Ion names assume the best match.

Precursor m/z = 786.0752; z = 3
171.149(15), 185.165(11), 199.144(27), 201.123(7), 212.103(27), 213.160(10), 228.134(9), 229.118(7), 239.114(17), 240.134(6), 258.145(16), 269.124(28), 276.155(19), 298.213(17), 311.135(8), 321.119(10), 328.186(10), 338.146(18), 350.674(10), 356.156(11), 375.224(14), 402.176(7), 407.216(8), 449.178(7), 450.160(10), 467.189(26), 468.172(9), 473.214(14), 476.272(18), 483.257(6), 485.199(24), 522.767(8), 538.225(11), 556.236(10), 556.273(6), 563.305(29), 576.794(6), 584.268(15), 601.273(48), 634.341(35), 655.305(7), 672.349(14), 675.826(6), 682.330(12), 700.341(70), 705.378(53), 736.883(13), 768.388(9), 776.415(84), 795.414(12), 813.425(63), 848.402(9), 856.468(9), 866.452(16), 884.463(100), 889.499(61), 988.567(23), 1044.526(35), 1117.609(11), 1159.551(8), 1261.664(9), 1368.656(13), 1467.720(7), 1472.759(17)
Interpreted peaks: int(VI-CO) = 185.165, int(TV) = 201.123, int(PN) = 212.103, int(VI) = 213.160, int(QV) = 228.134, int(EV) = 229.118, b(2) = 239.114, y(2)-H2O = 258.145, int(PNG) = 269.124, y(2) = 276.155, b(6)++ = 350.674, int(PNGS) = 356.156, y(3) = 375.224, b(3) = 402.176, b(7)++ = 407.216, b(4) = 473.214, y(4) = 476.272, int(PNGSE) = 485.199, y(5) = 563.305, b(11)++ = 576.794, int(PNGSEV) = 584.268, b(5) = 601.273, y(6) = 634.341, a(6) = 672.349, b(13)-H2O++ = 675.826, b(6)-H2O = 682.330, b(6) = 700.341, y(7) = 705.378, y(15)++ = 736.883, y(8) = 776.415, b(7)-H2O = 795.414, b(7) = 813.425, a(8) = 856.468, b(8)-H2O = 866.452, b(8) = 884.463, y(9) = 889.499, y(10) = 988.567, y(11) = 1117.609, y(13) = 1261.664, b(13) = 1368.656, b(14) = 1467.720, y(15) = 1472.759
Putative peptide: HTYAQVIAPNGSEVIAAASTVEK
Confidence in the match: 99%
Molecular formula: C103H166N28O35
Intensity explained: 78%
Species: Aliivibrio salmonicida
Precursor neutral mass: 2355.204 Da
Order not shown by the fragments: H1-T2, P9-N10, E22-K23
Probable second peptide in the scan: VVVLDPVGC(cam)GASQLR (2+, m/z 785.42): b(2) = 199.144, b(3) = 298.213, y(8) = 848.402, y(10) = 1044.526, y(11) = 1159.551

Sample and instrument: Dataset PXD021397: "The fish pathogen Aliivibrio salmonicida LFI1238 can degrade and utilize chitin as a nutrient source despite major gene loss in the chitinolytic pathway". Species sampled: Aliivibrio salmonicida LFI1238. Protease: trypsin. The spectra come from Q Exactive, and fragmentation was by HCD.